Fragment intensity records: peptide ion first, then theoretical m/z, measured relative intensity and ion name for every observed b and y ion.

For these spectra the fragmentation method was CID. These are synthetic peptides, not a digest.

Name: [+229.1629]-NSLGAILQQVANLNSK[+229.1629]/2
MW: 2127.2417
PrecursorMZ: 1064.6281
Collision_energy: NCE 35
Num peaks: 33
344.213 12 b1
376.276 11 y1
431.245 26 b2
463.308 19 y2
544.329 20 b3
577.351 31 y3
601.351 42 b4
615.854 1 y9^2
672.388 83 b5
690.435 23 y4
764.456 2 y12^2
785.472 100 b6
792.967 2 y13^2
804.478 38 y5
875.515 95 y6
898.556 50 b7
974.583 46 y7
1026.615 47 b8
1102.642 31 y8
1154.673 49 b9
1230.700 51 y9
1253.741 53 b10
1324.779 25 b11
1343.784 68 y10
1438.822 19 b12
1456.869 22 y11
1527.906 14 y12
1551.906 11 b13
1584.927 28 y13
1665.948 8 b14
1698.011 8 y14
1752.981 5 b15
1785.043 10 y15

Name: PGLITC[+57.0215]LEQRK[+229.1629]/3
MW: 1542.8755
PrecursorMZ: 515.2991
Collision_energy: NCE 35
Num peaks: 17
155.081 5 b2
268.166 18 b3
330.721 12 y3^2
376.276 5 y1
381.250 7 b4
395.243 5 y4^2
451.785 7 y5^2
482.297 5 b5
532.377 20 y2
582.324 100 y7^2
584.811 2 b10^2
638.866 77 y8^2
642.328 1 b6
660.435 2 y3
695.408 53 y9^2
723.919 71 y10^2
884.455 3 b8

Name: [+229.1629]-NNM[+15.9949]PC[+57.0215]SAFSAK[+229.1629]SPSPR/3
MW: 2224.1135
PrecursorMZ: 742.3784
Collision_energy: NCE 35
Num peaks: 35
272.172 9 y2
344.213 16 b1
359.204 9 y3
450.777 9 y6^2
456.257 21 y4
458.256 56 b2
486.295 9 y7^2
529.811 30 y8^2
543.289 26 y5
603.346 26 y9^2
605.291 37 b3
638.864 19 y10^2
682.380 86 y11^2
702.344 33 b4
762.396 7 y12^2
810.922 100 y13^2
841.923 16 b11^2
862.375 5 b5
884.440 19 y14^2
885.439 33 b12^2
900.546 42 y6
933.966 9 b13^2
941.461 16 y15^2
949.407 19 b6
971.584 14 y7
977.482 19 b14^2
1020.444 14 b7
1026.008 23 b15^2
1058.616 21 y8
1167.512 5 b8
1205.684 9 y9
1254.544 7 b9
1276.721 5 y10
1325.582 16 b10
1363.753 2 y11

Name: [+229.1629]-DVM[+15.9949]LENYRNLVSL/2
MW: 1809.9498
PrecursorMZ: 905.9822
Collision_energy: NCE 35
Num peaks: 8
345.197 22 b1
690.843 22 b9^2
747.385 33 b10^2
796.919 100 b11^2
833.428 22 b5
840.435 22 b12^2
978.537 22 y8
1466.767 11 y12

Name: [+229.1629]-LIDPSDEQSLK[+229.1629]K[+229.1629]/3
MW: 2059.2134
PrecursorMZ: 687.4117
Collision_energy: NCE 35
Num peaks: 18
343.254 4 b1
376.276 3 y1
456.338 4 b2
467.328 2 y4^2
531.358 11 y5^2
571.365 55 b3
595.879 33 y6^2
653.393 3 y7^2
668.418 1 b4
696.909 1 y8^2
733.534 2 y2
745.435 100 y9^2
802.948 7 y10^2
842.980 5 b11^2
859.490 8 y11^2
870.477 11 b6
933.650 2 y4
999.520 3 b7

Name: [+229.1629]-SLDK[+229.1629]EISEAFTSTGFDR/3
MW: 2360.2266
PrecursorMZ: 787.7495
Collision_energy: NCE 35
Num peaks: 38
290.146 1 y2
317.202 6 b1
430.286 8 b2
451.789 9 b4^2
494.236 8 y4
516.310 76 b5^2
545.313 88 b3
572.853 40 b6^2
609.275 1 y11^2
616.369 32 b7^2
665.817 1 y12^2
680.890 86 b8^2
682.315 26 y6
716.408 60 b9^2
730.339 1 y13^2
783.363 2 y7
840.466 23 b11^2
883.982 7 b12^2
902.571 1 b4
908.968 73 y14^2
930.432 25 y8
934.506 4 b13^2
963.017 4 b14^2
966.481 11 y15^2
1001.469 31 y9
1023.023 18 y16^2
1031.614 4 b5
1036.551 7 b15^2
1094.065 100 b16^2
1130.511 10 y10
1144.698 3 b6
1217.543 29 y11
1231.730 2 b7
1330.627 11 y12
1360.772 1 b8
1431.810 3 b9
1459.670 3 y13
1578.878 2 b10